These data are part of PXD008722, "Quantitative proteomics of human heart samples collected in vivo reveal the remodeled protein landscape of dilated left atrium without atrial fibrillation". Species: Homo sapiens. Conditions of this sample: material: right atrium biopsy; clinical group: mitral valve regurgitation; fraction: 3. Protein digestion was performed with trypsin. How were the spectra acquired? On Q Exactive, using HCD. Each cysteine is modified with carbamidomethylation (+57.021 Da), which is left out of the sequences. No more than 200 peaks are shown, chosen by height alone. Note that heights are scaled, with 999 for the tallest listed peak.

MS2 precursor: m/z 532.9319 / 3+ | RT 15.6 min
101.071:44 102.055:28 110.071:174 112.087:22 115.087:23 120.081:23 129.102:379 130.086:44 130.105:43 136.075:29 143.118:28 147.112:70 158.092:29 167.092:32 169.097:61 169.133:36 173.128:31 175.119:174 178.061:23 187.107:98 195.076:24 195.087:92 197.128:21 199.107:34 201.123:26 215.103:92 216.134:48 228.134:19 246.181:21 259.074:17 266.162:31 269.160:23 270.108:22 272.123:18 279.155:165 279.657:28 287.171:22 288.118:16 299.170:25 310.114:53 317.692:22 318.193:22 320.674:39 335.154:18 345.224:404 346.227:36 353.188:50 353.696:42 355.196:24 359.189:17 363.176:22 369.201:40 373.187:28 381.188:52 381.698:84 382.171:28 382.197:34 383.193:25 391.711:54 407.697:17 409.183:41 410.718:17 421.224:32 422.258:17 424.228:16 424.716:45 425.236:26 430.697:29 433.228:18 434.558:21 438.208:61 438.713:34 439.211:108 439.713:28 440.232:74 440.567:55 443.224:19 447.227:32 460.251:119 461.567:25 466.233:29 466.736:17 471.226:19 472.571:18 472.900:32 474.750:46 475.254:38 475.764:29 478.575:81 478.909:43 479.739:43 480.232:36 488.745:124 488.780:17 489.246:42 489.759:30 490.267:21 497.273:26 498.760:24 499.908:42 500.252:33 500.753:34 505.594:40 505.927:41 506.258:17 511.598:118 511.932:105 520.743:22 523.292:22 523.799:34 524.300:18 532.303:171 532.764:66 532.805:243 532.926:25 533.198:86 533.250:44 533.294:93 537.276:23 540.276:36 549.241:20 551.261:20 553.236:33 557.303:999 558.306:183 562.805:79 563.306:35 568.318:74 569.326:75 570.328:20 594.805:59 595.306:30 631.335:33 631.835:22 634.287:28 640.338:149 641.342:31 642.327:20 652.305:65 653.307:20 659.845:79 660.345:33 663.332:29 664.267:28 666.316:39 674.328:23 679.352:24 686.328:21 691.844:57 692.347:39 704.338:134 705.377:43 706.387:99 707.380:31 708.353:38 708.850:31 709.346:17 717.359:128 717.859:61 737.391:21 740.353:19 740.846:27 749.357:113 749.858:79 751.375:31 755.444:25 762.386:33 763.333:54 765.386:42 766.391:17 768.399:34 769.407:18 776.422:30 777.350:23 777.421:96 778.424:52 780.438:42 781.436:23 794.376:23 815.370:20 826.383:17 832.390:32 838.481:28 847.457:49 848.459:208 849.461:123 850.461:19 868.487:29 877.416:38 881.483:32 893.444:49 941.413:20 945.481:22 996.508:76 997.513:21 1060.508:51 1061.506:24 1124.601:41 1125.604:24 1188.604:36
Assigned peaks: 175.119 [y1]; 345.224 [y3]; 460.251 [y4]; 557.303 [y5]; 279.155 [y5(2+)]; 704.338 [y6]; 832.390 [y7]; 945.481 [y8]; 1060.508 [y9]; 1188.604 [y10]; 594.805 [y10(2+)]; 663.332 [y11(2+)]; 691.844 [y12(2+)]; 461.567 [y12(3+)]; 749.357 [y13(2+)]; 499.908 [y13(3+)]; 215.103 [b2]; 272.123 [b3]; 409.183 [b4]; 537.276 [b5]; 652.305 [b6]; 765.386 [b7]; 383.193 [b7(2+)]; 893.444 [b8]; 447.227 [b8(2+)]; 520.743 [b9(2+)]; 158.092 [y1-17]; 443.224 [y4-17]; 540.276 [y5-17]; 640.338 [y6-64]; 686.328 [y6-18]; 768.399 [y7-64]; 815.370 [y7-17]; 407.697 [y7-18(2+)]; 881.483 [y8-64]; 996.508 [y9-64]; 1124.601 [y10-64]; 562.805 [y10-64(2+)]; 631.335 [y11-64(2+)]; 659.845 [y12-64(2+)]; 717.359 [y13-64(2+)]; 740.353 [y13-18(2+)]; 740.846 [y13-17(2+)]; 634.287 [b6-18]; 187.107 [a2]; 381.188 [a4]; 737.391 [a7]; 511.598 [precursor-64(3+)]; 167.092 [GH-28 internal]; 195.087 [GH internal]; 266.162 [HK internal]; 270.108 [PDG internal]; 310.114 [DGH internal]; 438.208 [DGHK internal]; 101.071 [imm Q]; 110.071 [imm H]; 112.087 [imm R-17]; 279.657 [y5(2+)+i]; 346.227 [y3+i]; 511.932 [precursor-64(3+)+i]; 558.306 [y5+i]; 563.306 [y10-64(2+)+i]; 595.306 [y10(2+)+i]; 631.835 [y11-64(2+)+i]; 641.342 [y6-64+i]; 653.307 [b6+i]; 660.345 [y12-64(2+)+i]; 692.347 [y12(2+)+i]; 717.859 [y13-64(2+)+i]; 749.858 [y13(2+)+i]; 766.391 [b7+i]; 769.407 [y7-64+i]; 997.513 [y9-64+i]; 1061.506 [y9+i]; 1125.604 [y10-64+i]
Likeliest peptide: VDGHKDIQM(ox)PDGIR - secure
Elemental formula: C66H109N21O23S | Calculated monoisotopic mass: 1595.7726 Da | Intensity explained: 50% | Cleavages seen: 12 of 13 | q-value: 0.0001 | Organism: Homo sapiens | Precursor neutral mass: 1595.774 Da